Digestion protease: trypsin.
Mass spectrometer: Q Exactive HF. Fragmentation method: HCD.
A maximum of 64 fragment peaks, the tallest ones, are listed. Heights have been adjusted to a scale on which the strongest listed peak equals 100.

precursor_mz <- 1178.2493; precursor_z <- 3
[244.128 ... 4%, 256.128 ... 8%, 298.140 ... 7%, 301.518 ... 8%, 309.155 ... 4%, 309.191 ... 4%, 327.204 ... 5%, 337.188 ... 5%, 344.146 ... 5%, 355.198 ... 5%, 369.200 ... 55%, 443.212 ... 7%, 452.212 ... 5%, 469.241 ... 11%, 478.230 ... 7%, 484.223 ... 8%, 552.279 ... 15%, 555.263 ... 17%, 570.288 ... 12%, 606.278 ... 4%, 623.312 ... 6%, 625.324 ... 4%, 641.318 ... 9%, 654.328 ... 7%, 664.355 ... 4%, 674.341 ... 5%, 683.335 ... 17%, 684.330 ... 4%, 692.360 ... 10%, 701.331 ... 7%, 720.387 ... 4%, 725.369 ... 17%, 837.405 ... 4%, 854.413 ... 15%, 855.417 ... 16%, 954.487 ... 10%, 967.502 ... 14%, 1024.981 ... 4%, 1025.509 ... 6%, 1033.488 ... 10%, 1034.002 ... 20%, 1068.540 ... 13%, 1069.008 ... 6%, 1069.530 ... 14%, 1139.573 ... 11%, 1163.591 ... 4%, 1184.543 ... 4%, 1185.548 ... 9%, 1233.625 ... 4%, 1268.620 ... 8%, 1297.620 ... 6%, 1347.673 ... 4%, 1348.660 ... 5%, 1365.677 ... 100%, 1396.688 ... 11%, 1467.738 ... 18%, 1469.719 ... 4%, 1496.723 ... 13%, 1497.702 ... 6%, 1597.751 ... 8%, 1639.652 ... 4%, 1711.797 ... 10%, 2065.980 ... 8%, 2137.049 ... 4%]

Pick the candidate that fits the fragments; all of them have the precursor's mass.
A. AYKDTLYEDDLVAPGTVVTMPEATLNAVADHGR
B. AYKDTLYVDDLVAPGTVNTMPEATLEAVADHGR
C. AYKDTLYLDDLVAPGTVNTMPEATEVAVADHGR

Option B. Number of matched b and y ions: 10 for A, 29 for B and 8 for C.

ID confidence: 99%
Assigned peaks:
244.128 internal KD
256.128 internal PGT
298.140 internal PEA
344.146 internal DDL
355.198 internal PGTV
369.200 y3
443.212 internal VDDL
469.241 b8-NH3++
478.230 b4
484.223 y4
555.263 y5
570.288 y11++
654.328 y6
674.341 b6-H2O
683.335 y13++
692.360 b6
725.369 y7
837.405 b7-H2O
854.413 y8
855.417 b7
954.487 b8
967.502 y9
1024.981 y20-NH3++
1033.488 y20++
1068.540 y10
1069.008 y21++
1069.530 b9
1139.573 y11
1184.543 b10
1268.620 y12
1297.620 b11
1347.673 y13-H2O
1348.660 y13-NH3
1365.677 y13
1396.688 b12
1467.738 b13
1496.723 y14
1597.751 y15
1711.797 y16
2065.980 y20
2137.049 y21